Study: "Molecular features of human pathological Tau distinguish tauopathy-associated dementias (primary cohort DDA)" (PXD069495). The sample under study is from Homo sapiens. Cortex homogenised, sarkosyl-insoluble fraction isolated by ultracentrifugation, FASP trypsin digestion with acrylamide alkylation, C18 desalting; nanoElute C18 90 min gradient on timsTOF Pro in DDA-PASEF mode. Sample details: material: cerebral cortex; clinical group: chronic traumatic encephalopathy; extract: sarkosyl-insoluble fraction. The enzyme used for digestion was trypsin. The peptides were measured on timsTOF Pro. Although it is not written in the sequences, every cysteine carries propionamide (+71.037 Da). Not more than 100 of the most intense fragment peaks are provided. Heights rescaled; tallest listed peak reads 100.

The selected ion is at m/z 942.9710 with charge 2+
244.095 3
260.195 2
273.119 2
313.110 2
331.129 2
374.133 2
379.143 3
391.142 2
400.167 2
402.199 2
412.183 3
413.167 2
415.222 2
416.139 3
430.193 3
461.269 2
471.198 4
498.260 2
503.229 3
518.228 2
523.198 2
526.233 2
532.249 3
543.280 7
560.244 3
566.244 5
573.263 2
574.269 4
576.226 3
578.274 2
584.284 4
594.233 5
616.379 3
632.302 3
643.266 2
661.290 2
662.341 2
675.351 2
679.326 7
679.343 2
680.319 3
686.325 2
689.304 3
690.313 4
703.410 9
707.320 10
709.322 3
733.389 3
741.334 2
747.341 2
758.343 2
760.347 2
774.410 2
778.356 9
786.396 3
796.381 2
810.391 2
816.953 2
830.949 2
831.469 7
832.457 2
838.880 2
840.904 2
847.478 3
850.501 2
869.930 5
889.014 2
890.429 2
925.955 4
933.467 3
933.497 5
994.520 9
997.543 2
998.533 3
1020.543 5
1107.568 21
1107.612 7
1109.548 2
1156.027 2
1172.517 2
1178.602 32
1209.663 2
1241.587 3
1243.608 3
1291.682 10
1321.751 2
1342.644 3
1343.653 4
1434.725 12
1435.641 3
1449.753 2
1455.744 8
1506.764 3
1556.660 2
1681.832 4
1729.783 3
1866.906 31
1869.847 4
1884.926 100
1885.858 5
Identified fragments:
y2 +LK 260.195
y7 850.501
y8 +M[+15.9949] 997.543
y10 +DE 1241.587
y11 +T 1342.644
y12 +I 1455.744
b2 +QD 244.095
b3 +S 331.129
b4 +V 430.193
b5 +I 543.280
y9-17 1109.548
y15-18(2+) 869.930
b3-18 313.110
b4-18 412.183
b4-17 413.167
b7-18 741.334
a4 402.199
p 1884.926
y11 M+1 1343.653
Peptide call: QDSVITDEM[+15.9949]NYSLILK, probability 0.90
Mods: oxidation on M9; Precursor error: +4.7 ppm; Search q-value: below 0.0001; Species: Homo sapiens; Precursor neutral mass: 1883.927 Da